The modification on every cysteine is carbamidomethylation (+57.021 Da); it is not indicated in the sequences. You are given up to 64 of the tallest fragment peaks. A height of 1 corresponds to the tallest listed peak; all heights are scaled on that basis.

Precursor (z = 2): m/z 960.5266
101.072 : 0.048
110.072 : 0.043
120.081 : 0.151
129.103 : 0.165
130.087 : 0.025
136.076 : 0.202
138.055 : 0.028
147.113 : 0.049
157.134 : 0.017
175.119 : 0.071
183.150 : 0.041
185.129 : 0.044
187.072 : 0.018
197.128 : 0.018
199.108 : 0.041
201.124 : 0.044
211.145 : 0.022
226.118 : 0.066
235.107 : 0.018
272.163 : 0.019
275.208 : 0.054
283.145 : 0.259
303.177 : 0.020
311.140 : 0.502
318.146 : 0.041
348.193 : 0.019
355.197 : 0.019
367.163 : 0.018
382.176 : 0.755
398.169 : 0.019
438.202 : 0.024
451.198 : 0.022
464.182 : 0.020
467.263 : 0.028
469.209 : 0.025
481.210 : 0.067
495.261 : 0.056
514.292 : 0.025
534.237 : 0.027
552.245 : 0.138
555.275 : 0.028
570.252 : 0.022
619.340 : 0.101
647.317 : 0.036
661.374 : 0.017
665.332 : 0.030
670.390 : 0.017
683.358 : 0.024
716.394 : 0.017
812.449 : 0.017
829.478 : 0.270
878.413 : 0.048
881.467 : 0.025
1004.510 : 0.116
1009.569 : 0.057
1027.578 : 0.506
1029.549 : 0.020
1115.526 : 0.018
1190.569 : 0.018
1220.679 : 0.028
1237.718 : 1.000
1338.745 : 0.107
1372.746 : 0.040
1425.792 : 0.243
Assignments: {"y1 +K": 147.11, "y2 +K": 275.21, "y5 +TNE": 619.34, "y7 +PI": 829.48, "y9 +PT": 1027.58, "y9++": 514.29, "y11 +PL": 1237.72, "y13 +ST": 1425.79, "b2 +FY": 311.14, "b3 +A": 382.18, "b4 +L": 495.26, "y1-H2O": 129.10, "y1-NH3": 130.09, "y7-NH3": 812.45, "y9-H2O": 1009.57, "y11-NH3": 1220.68, "y12-NH3++": 661.37, "b6-H2O": 665.33, "a2": 283.15, "a4": 467.26, "int AL-CO": 157.13, "int PL-CO": 183.15, "int AL": 185.13, "int TP": 199.11, "int LS": 201.12, "int PL": 211.15, "int YA": 235.11, "int ALS": 272.16, "int YAL": 348.19, "int PITNE": 555.28, "imm. F": 120.08, "imm. Y": 136.08}
Assignment: FYALSTPLPTPITNEKK
Certainty: 99%
Modified residues: none
Elemental formula: C90H142N20O26
Explained intensity: 80%
Cleavages seen: 9 of 16
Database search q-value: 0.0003
Neutral mass: 1919.039 Da
Order not fixed by the main ion series: F1-Y2, S5-T6, P7-L8, P9-T10, P11-I12, T13-E15

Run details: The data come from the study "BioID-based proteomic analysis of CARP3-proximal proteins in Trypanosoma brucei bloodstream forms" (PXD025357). Derived from Trypanosoma brucei. Experimental condition: material: cells; time: bloodstream form. Digestion: trypsin. The mass spectrometer was Q Exactive. Charge deconvolution was applied to those fragments whose charge was readable.